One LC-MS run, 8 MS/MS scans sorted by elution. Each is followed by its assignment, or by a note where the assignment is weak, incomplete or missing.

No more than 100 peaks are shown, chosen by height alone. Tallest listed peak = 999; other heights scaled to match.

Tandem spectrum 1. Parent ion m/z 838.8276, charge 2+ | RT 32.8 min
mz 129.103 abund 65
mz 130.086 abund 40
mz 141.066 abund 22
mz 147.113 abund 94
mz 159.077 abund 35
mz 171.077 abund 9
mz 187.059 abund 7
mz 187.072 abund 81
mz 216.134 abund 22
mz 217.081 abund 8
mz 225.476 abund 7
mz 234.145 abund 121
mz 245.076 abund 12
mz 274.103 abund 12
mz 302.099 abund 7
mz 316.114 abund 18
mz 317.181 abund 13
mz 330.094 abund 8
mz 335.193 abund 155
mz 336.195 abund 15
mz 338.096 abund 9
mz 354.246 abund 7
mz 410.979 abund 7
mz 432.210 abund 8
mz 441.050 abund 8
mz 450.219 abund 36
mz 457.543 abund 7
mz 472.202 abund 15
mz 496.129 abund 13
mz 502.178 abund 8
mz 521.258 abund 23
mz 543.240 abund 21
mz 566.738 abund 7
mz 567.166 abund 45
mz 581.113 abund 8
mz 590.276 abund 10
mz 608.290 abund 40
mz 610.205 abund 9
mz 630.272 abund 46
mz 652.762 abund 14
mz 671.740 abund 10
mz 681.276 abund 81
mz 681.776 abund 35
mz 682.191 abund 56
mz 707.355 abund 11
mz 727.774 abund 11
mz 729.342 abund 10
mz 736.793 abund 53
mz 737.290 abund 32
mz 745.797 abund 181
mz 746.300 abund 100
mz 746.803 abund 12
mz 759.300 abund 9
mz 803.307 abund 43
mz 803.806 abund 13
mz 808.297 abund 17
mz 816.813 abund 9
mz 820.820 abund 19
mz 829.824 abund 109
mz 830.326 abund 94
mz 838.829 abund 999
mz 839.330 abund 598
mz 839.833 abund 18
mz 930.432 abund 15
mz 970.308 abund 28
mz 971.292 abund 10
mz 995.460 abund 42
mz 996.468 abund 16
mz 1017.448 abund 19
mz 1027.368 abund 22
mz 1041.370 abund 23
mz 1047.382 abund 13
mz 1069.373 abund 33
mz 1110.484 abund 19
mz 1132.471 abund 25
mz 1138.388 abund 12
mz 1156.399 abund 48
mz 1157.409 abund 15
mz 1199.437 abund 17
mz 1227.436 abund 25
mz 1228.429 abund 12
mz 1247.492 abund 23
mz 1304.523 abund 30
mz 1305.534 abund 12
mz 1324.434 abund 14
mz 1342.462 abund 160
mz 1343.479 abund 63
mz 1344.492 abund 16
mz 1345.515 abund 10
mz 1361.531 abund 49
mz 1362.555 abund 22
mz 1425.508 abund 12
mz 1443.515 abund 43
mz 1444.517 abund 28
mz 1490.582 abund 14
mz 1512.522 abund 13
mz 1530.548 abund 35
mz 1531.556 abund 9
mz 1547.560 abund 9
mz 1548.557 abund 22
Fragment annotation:
838.829 precursor^2
839.330 precursor^2 iso1
745.797 y(15)^2
1342.462 b(14)
335.193 y(3)
234.145 y(2)
829.824 precursor-H2O^2
746.300 y(15)^2 iso1
147.113 y(1)
830.326 precursor-H2O^2 iso1
187.072 b(2)
681.276 y(14)^2
129.103 y(1)-H2O
682.191 b(7)
736.793 y(15)-H2O^2
1361.531 y(14)
1156.399 b(12)
567.166 b(6)
1443.515 b(15)
803.307 y(16)^2
995.460 y(10)
130.086 y(1)-NH3
608.290 y(6)
450.219 y(4)
681.776 y(14)^2 iso1
1530.548 b(16)
159.077 a(2)
1069.373 b(11)
737.290 y(15)-H2O^2 iso1
1304.523 y(13)
970.308 b(10)
1444.517 b(15) iso1
1227.436 b(13)
521.258 y(5)
1041.370 a(11)
1247.492 y(12)
216.134 y(2)-H2O
1110.484 y(11)
316.114 b(3)
839.833 precursor^2 iso2
1199.437 a(13)
996.468 y(10) iso1
336.195 y(3) iso1
1157.409 b(12) iso1
1324.434 b(14)-H2O
652.762 y(13)^2
1490.582 y(15)
1512.522 b(16)-H2O
317.181 y(3)-H2O
803.806 y(16)^2 iso1
1228.429 b(13) iso1
1305.534 y(13) iso1
245.076 DE internal
274.103 SAD internal
746.803 y(15)^2 iso2
1425.508 b(15)-H2O
1138.388 b(12)-H2O
707.355 y(7)
590.276 y(6)-H2O
1531.556 b(16) iso1
217.081 DT internal
432.210 y(4)-H2O
302.099 DEG internal
Top candidate: ADEGGDDSSNVSADTSK with a sodium ion in place of a proton (+21.982 Da) (unlocalised)
Chance of being right: 90%
Alternatives: -

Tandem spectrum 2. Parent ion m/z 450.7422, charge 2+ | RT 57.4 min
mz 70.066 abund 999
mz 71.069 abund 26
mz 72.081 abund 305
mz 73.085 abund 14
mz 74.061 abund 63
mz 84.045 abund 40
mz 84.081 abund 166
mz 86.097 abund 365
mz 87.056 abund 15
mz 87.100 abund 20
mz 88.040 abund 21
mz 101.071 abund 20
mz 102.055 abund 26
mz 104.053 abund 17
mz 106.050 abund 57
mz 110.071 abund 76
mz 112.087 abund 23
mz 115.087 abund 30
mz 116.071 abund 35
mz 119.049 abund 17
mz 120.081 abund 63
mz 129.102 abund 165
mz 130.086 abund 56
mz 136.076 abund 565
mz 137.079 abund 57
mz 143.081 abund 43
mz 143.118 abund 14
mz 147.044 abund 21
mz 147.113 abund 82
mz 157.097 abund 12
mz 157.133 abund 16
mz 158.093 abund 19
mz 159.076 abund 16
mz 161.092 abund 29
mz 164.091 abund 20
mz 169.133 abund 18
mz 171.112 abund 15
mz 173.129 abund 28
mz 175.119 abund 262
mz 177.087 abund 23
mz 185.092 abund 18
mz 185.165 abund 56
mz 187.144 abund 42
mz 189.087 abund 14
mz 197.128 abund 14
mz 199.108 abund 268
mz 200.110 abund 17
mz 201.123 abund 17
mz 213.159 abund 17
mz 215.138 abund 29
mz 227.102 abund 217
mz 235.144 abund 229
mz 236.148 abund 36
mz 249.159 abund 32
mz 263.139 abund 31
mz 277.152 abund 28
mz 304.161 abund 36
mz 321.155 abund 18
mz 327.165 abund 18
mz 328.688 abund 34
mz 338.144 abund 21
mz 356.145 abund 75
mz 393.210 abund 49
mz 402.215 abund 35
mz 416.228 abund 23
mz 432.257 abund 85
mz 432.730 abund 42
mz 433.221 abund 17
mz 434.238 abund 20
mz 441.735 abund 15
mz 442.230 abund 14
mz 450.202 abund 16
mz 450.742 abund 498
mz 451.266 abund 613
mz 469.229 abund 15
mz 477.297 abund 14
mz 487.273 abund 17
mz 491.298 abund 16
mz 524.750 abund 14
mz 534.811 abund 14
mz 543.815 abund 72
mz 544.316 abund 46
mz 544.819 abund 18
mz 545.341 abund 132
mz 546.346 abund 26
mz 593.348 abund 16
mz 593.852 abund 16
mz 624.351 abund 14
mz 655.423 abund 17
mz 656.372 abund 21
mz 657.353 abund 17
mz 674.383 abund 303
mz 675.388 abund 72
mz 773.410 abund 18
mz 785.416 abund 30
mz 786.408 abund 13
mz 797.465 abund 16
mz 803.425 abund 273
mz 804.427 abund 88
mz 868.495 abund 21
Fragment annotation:
70.066 imm. P
450.742 precursor^2
86.097 imm. L/I
674.383 y(5)
803.425 y(6)
199.108 a(2)
175.119 y(1)
227.102 b(2)
84.081 imm. K-NH3
545.341 y(4)
804.427 y(6) iso1
432.257 y(3)
356.145 b(3)
675.388 y(5) iso1
393.210 y(6)-H2O^2
84.045 imm. E-H2O
304.161 y(2)
402.215 y(6)^2
328.688 y(5)-H2O^2
785.416 y(6)-H2O
102.055 imm. E
546.346 y(4) iso1
71.069 imm. P iso1
112.087 imm. R-NH3
656.372 y(5)-H2O
87.100 imm. L/I iso1
158.093 y(1)-NH3
200.110 a(2) iso1
657.353 y(5)-NH3
469.229 b(4)
441.735 precursor-H2O^2
442.230 precursor-NH3^2
Top candidate: PEELKER
Chance of being right: 99%
Alternatives: -
Modifications: none
Elemental formula: C38H65N11O14
Calculated monoisotopic mass: 899.4712 Da
Backbone bonds with an ion: 6 of 6

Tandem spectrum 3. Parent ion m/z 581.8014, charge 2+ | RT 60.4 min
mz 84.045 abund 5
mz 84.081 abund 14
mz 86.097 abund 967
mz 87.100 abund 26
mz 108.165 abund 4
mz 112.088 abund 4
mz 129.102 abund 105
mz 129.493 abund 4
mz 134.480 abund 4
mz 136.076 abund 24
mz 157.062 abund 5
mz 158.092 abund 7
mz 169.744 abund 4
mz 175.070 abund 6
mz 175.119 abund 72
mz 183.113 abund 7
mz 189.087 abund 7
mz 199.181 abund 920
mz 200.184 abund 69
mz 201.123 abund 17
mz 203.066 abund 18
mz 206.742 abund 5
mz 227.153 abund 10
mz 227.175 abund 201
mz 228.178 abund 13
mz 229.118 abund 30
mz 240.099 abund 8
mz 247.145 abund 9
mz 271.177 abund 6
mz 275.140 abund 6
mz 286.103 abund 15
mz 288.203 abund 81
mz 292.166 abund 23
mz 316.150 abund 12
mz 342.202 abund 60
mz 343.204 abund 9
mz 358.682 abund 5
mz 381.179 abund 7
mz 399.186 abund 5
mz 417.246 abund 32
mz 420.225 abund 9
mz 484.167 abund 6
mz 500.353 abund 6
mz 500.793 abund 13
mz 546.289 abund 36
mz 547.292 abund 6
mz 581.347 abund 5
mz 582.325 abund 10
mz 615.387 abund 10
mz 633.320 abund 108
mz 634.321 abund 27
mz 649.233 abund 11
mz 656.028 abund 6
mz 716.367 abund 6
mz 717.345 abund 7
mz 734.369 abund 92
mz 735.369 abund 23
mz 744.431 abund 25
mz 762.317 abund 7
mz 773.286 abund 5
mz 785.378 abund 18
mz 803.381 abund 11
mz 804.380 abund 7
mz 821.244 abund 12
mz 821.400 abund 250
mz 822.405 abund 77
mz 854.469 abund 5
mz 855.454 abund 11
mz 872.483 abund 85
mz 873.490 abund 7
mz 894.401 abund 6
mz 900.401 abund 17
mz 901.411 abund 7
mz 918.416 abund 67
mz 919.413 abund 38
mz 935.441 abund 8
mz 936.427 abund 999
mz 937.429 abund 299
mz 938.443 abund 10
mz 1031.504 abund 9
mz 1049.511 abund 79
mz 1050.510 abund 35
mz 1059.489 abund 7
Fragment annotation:
936.427 y(8)
86.097 imm. L/I
199.181 a(2)
937.429 y(8) iso1
821.400 y(7)
227.175 b(2)
633.320 y(5)
734.369 y(6)
288.203 y(2)
1049.511 y(9)
822.405 y(7) iso1
175.119 y(1)
200.184 a(2) iso1
918.416 y(8)-H2O
342.202 b(3)
919.413 y(8)-H2O iso1
546.289 y(4)
1050.510 y(9) iso1
417.246 y(3)
229.118 IN(deam) internal
634.321 y(5) iso1
87.100 imm. L/I iso1
735.369 y(6) iso1
203.066 N(deam)S internal
201.123 IN(deam)-CO internal
228.178 b(2) iso1
316.150 IN(deam)S internal
343.204 b(3) iso1
1031.504 y(9)-H2O
158.092 y(1)-NH3
717.345 y(6)-NH3
189.087 ST internal
175.070 N(deam)S-CO internal
271.177 y(2)-NH3
547.292 y(4) iso1
358.682 y(6)-H2O^2
84.045 imm. E-H2O
112.088 imm. R-NH3
Top candidate: LIN(deam)STSEEIR
Chance of being right: 99%
Alternatives: -
Modifications: deamidation on N3
Elemental formula: C48H83N13O20
Calculated monoisotopic mass: 1161.5877 Da
Backbone bonds with an ion: 9 of 9

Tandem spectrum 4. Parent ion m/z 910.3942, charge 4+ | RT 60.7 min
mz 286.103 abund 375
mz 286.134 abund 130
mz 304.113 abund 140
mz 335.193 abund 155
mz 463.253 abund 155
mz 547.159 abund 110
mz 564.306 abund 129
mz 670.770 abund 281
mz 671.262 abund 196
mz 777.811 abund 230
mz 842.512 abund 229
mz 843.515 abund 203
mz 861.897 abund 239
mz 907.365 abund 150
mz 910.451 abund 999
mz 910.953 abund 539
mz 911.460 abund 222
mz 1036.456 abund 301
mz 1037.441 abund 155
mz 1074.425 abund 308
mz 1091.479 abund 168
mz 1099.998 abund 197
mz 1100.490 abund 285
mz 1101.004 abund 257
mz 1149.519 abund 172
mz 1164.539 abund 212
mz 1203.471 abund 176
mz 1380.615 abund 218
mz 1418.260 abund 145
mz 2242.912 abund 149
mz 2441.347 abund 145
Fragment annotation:
286.103 b(3)-H2O
1074.425 b(10)
1036.456 y(9)
1100.490 y(20)^2 iso1
670.770 b(12)^2
777.811 b(14)^2
1380.615 y(12)
1164.539 y(10)
1099.998 y(20)^2
1203.471 b(11)
1149.519 y(21)^2
1091.479 y(20)-NH3^2
335.193 y(3)
463.253 y(4)
304.113 b(3)
564.306 y(5)
Top candidate: SSEAEDDKPDEHVDSSTSPMLSEKNDNETQTSK with an M+1 precursor
Chance of being right: 90%
Alternatives: -
Modifications: none
Elemental formula: C144H229N41O67S
Calculated monoisotopic mass: 3636.5493 Da
Backbone bonds with an ion: 12 of 32

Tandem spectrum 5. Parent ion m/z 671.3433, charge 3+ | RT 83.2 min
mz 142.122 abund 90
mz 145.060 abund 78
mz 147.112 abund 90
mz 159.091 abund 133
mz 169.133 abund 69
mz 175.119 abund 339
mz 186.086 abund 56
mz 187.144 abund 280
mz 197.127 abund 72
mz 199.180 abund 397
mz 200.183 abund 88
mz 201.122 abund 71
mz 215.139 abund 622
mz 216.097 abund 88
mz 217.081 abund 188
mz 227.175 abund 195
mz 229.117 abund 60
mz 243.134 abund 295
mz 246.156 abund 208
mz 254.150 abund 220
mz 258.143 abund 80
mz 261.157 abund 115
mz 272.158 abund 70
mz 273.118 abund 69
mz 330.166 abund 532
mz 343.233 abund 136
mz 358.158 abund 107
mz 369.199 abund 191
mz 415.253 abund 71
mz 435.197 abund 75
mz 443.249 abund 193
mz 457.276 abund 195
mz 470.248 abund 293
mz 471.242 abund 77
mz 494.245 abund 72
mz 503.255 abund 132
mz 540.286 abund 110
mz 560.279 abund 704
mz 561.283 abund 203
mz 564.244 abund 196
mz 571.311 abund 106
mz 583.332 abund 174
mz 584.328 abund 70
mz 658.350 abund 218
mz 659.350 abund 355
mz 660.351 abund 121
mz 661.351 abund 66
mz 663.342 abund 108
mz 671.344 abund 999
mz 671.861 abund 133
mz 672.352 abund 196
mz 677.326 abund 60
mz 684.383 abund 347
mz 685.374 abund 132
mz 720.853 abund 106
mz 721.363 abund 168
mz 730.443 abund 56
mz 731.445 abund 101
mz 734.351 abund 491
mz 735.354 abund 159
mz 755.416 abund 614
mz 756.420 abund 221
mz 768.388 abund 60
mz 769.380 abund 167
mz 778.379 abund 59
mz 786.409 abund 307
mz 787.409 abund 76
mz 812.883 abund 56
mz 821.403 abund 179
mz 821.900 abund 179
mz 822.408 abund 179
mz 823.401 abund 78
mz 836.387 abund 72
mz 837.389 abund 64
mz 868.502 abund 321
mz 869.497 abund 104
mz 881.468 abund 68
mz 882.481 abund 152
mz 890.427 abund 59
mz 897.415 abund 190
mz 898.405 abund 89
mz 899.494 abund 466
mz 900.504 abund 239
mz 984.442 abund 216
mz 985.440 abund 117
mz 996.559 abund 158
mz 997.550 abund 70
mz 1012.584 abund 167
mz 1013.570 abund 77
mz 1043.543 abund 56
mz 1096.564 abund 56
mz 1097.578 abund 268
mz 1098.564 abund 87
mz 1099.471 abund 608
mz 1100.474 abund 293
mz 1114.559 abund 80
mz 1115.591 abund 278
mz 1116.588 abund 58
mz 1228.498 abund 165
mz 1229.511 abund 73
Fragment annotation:
671.344 precursor^3
215.139 b(2)
755.416 y(7)
684.383 y(6)
175.119 y(1)
868.502 y(8)
470.248 y(4)
187.144 a(2)
756.420 y(7) iso1
254.150 b(3)-H2O
369.199 y(3)
821.900 y(16)^2 iso1
821.403 y(16)^2
822.408 y(16)^2 iso2
583.332 y(5)
996.559 y(9)
258.143 TGV internal
197.127 b(2)-H2O
272.158 b(3)
273.118 GSQ internal
812.883 y(16)-NH3^2
Top candidate: ITGVSNN(deam)GGSQQLATLTGHR
Chance of being right: 95%
Alternatives: -
Modifications: deamidation on N7
Elemental formula: C82H138N28O31
Calculated monoisotopic mass: 2011.0083 Da
Backbone bonds with an ion: 11 of 19
Organism: Arabidopsis thaliana

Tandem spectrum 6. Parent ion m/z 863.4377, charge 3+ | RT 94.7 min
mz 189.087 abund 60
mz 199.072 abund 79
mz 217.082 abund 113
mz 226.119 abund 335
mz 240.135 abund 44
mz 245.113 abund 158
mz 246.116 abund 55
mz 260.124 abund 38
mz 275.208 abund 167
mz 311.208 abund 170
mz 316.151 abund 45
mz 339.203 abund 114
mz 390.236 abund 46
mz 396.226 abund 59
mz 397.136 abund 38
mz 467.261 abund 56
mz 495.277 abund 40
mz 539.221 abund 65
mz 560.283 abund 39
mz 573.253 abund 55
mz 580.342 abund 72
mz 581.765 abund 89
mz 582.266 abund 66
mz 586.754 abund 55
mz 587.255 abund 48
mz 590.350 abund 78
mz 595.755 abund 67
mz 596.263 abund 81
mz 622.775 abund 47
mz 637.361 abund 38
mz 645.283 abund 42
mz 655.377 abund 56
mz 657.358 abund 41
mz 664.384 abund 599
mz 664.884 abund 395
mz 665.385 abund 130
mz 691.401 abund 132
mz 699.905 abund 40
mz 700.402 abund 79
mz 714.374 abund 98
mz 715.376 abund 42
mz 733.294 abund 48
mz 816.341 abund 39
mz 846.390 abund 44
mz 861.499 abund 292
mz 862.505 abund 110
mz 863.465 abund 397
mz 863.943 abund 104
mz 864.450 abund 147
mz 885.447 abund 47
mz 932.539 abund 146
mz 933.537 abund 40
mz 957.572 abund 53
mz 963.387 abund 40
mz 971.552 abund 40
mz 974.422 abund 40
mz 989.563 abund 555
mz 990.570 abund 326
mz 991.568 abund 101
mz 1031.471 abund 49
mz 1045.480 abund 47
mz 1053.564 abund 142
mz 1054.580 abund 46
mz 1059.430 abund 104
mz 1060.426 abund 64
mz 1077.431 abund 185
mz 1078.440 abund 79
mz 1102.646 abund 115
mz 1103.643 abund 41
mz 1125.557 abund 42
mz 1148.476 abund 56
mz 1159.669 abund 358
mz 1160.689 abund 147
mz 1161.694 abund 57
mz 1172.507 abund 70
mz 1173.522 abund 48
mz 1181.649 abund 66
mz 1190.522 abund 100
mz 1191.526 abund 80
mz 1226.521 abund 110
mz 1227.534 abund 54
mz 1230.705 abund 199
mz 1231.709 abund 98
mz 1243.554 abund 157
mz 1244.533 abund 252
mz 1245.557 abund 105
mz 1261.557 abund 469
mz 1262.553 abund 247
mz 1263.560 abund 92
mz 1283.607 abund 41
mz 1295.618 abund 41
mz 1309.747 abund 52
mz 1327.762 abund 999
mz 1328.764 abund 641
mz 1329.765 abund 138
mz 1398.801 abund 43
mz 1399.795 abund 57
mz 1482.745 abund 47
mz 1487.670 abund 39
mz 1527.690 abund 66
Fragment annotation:
1327.762 y(14)
1328.764 y(14) iso1
664.384 y(14)^2
989.563 y(10)
1261.557 b(12)
664.884 y(14)^2 iso1
1159.669 y(12)
226.119 PAG internal
990.570 y(10) iso1
861.499 y(8)
1244.533 b(12)-NH3
1262.553 b(12) iso1
1230.705 y(13)
1077.431 b(10)
275.208 y(2)
1243.554 b(12)-H2O
932.539 y(9)
1329.765 y(14) iso2
691.401 y(6)
665.385 y(14)^2 iso2
1102.646 y(11)
339.203 PAGL internal
217.082 b(2)
862.505 y(8) iso1
1059.430 b(10)-H2O
991.568 y(10) iso2
1190.522 b(11)
1231.709 y(13) iso1
1263.560 b(12) iso2
1191.526 b(11) iso1
199.072 b(2)-H2O
1078.440 b(10) iso1
590.350 y(5)
580.342 y(12)^2
1172.507 b(11)-H2O
595.755 b(11)^2
539.221 b(10)^2
1060.426 b(10)-H2O iso1
189.087 a(2)
396.226 NLAP internal
1399.795 y(15) iso1
655.377 y(14)-H2O^2
467.261 PAGLGA internal
586.754 b(11)-H2O^2
1309.747 y(14)-H2O
587.255 b(11)-H2O^2 iso1
733.294 b(7)
622.775 b(12)-NH3^2
390.236 y(3)
316.151 SLD internal
240.135 APA internal
1398.801 y(15)
1103.643 y(11) iso1
963.387 b(9)
699.905 y(15)^2
971.552 y(10)-H2O
495.277 y(10)^2
933.537 y(9) iso1
816.341 b(8)-H2O
Top candidate: ESSEN(deam)GKTENLAPAGLGAGLTSLDKK
Chance of being right: 98%
Alternatives: -
Modifications: deamidation on N5
Elemental formula: C108H182N30O43
Calculated monoisotopic mass: 2587.2977 Da
Backbone bonds with an ion: 16 of 25

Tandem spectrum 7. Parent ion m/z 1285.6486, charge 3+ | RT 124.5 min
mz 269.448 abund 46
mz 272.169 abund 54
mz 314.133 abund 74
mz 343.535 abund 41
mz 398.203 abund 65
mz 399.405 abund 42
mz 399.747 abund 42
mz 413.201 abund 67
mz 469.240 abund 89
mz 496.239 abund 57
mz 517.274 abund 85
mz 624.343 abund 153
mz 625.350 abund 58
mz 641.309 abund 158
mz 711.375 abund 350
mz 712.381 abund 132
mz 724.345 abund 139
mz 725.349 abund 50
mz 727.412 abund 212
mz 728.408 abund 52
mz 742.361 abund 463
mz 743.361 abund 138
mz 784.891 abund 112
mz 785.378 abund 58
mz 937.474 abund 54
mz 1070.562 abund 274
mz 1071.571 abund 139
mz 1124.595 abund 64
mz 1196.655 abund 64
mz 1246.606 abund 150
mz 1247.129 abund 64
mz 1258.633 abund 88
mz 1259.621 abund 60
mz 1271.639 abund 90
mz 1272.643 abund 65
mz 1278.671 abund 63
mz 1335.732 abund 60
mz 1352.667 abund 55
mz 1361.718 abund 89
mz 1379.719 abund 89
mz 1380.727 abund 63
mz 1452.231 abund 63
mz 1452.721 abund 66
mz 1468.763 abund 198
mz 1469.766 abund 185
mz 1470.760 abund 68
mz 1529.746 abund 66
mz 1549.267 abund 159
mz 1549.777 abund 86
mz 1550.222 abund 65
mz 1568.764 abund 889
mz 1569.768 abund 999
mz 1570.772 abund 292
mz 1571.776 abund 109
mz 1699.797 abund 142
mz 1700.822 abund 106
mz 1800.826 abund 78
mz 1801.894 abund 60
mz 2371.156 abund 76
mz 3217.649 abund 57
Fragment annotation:
1569.768 y(15) iso1
1568.764 y(15)
742.361 b(7)
711.375 y(7)
1570.772 y(15) iso2
1070.562 y(10)
1468.763 b(14)
1469.766 b(14) iso1
641.309 b(6)
624.343 y(6)
724.345 b(7)-H2O
1071.571 y(10) iso1
743.361 b(7) iso1
712.381 y(7) iso1
784.891 y(15)^2
1571.776 y(15) iso3
1271.639 y(12)
469.240 PTGAAA internal
1258.633 b(12)
517.274 PPPPQ internal
314.133 DPT internal
1470.760 b(14) iso2
413.201 PTDV internal
1272.643 y(12) iso1
398.203 PTGAA internal
625.350 y(6) iso1
272.169 y(2)
725.349 b(7)-H2O iso1
Top candidate: LDPTDVTPPPPQPIPTGAAATTM(ox)PAESNPYVSPSPAPR with an M+1 precursor
Chance of being right: 60%
Alternatives: LDPTDVTPPPPQPIP(ox)TGAAATTMPAESNPYVSPSPAPR with an M+1 precursor (prob. 25%)
The fragments leave the site open.

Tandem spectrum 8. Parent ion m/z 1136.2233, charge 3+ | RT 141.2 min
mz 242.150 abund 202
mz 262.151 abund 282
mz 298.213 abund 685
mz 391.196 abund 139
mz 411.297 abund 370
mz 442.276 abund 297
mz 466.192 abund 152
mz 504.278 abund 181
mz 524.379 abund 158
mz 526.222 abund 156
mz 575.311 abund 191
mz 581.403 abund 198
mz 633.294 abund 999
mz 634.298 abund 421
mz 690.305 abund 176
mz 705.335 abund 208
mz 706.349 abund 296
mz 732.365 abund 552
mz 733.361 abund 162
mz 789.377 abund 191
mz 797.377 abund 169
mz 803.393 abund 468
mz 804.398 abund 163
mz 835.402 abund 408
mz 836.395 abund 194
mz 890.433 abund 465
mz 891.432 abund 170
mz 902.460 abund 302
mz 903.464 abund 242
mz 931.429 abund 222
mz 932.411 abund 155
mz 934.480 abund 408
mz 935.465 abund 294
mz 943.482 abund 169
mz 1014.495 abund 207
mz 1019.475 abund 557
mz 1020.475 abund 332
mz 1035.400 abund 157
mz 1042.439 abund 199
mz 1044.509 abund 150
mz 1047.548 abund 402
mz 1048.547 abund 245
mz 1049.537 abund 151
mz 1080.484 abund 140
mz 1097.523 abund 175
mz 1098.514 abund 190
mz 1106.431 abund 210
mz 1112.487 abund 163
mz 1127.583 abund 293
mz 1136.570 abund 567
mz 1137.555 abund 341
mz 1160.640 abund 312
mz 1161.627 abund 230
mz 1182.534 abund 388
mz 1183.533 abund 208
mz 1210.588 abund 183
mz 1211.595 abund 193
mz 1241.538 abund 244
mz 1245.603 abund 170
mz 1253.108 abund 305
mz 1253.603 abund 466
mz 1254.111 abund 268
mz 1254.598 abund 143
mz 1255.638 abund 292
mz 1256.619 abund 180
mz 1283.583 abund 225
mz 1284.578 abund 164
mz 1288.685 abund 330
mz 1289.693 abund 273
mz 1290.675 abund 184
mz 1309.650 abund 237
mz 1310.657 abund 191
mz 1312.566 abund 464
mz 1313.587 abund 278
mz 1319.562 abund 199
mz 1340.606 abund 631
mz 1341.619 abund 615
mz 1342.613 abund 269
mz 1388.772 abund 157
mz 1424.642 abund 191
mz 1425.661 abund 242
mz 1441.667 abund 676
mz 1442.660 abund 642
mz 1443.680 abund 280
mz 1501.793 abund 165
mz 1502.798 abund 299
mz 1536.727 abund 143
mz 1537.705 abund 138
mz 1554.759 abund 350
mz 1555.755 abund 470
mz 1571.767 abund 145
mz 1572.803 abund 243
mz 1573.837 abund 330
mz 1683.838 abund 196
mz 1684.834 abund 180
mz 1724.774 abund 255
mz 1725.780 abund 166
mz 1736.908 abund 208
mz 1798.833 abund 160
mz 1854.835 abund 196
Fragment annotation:
803.393 b(7)
1253.603 y(23)^2 iso1
934.480 y(8)
835.402 y(7)
1047.548 y(9)
1573.837 y(14)
1288.685 y(11)
1160.640 y(10)
1253.108 y(23)^2
902.460 b(8)
1502.798 y(13)
706.349 y(6)
1289.693 y(11) iso1
1254.111 y(23)^2 iso2
1048.547 y(9) iso1
1425.661 b(14)-NH3
903.464 b(8) iso1
1736.908 y(15)
575.311 y(5)
504.278 y(4)
804.398 b(7) iso1
Top candidate: IADQFVEVPGGTNNNNYAN(deam)VQLIVEMAEVTR
Chance of being right: 80%
Alternatives: -

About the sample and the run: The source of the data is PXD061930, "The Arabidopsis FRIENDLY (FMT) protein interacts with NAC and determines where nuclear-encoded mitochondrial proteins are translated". Species of origin: Arabidopsis thaliana. Proteolysis was carried out with trypsin. Recorded on Q Exactive Plus.